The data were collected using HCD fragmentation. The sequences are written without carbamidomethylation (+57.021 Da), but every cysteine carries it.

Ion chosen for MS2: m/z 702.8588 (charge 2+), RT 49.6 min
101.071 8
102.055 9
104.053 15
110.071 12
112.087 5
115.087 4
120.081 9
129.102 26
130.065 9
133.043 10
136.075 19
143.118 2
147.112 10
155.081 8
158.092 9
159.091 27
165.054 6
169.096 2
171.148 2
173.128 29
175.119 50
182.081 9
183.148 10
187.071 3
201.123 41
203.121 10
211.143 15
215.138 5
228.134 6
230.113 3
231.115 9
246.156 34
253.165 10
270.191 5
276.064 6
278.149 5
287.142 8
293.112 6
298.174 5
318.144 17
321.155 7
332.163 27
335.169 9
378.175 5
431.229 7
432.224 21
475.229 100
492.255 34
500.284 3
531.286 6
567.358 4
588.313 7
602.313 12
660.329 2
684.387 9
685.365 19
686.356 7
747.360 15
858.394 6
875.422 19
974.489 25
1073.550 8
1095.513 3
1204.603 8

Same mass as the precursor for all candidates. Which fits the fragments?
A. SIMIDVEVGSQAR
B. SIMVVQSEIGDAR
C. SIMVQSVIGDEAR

The answer is B, SIMVVQSEIGDAR.

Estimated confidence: 0.99
Marked peaks: imm. Q = 101.071, imm. E = 102.055, imm. M = 104.053, imm. R-NH3 = 112.087, y1-NH3 = 158.092, a2 = 173.128, y1 = 175.119, b2 = 201.123, y2 = 246.156, b3 = 332.163, b4 = 431.229, y5 = 531.286, y6 = 660.329, y7 = 747.360, y8-NH3 = 858.394, y8 = 875.422, y9 = 974.489, y10 = 1073.550, y11 = 1204.603